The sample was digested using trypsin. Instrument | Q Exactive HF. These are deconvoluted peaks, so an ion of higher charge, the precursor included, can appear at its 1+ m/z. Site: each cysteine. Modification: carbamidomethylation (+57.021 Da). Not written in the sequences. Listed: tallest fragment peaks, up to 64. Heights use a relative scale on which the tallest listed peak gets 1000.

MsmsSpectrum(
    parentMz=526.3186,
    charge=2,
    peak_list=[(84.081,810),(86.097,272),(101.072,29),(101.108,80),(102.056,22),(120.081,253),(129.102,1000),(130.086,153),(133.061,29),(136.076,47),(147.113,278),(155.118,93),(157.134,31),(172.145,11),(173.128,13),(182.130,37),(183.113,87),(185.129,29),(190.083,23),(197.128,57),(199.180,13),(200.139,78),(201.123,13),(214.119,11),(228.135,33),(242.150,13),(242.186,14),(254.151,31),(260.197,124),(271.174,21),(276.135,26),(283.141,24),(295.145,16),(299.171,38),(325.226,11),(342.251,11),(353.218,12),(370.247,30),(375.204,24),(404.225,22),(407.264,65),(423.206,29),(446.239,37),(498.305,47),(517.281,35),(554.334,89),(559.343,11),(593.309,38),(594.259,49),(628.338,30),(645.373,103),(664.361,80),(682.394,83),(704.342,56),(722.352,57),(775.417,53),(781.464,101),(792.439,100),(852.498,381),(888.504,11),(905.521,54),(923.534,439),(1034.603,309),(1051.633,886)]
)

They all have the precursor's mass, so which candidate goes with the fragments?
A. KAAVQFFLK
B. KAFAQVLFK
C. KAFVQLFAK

Option A. In terms of matched b and y ions, the counts are 15 for A, 8 for B and 6 for C.

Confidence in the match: 0.99
Annotated peaks: 129.102 -> y1-H2O | 1051.633 -> p | 84.081 -> Imm-K-NH3 | 923.534 -> y8 | 852.498 -> y7 | 147.113 -> y1 | 86.097 -> Imm-L/I | 120.081 -> Imm-F | 130.086 -> y1-NH3 | 260.197 -> y2 | 645.373 -> b6 | 781.464 -> y6 | 792.439 -> b7 | 554.334 -> y4 | 183.113 -> b2-NH3 | 682.394 -> y5 | 101.108 -> a1 | 200.139 -> b2 | 407.264 -> y3 | 905.521 -> b8 | 775.417 -> b7-NH3 | 498.305 -> b5 | 299.171 -> internal-AVQ | 182.130 -> b2-H2O | 446.239 -> internal-AVQF | 228.135 -> internal-VQ | 254.151 -> b3-NH3 | 370.247 -> b4 | 628.338 -> b6-NH3 | 101.072 -> Imm-Q | 423.206 -> internal-QFF | 276.135 -> internal-QF | 375.204 -> internal-VQF | 271.174 -> b3 | 295.145 -> internal-FF | 242.186 -> y2-H2O | 242.150 -> internal-AAV | 353.218 -> b4-NH3 | 888.504 -> b8-NH3 | 342.251 -> a4 | 172.145 -> a2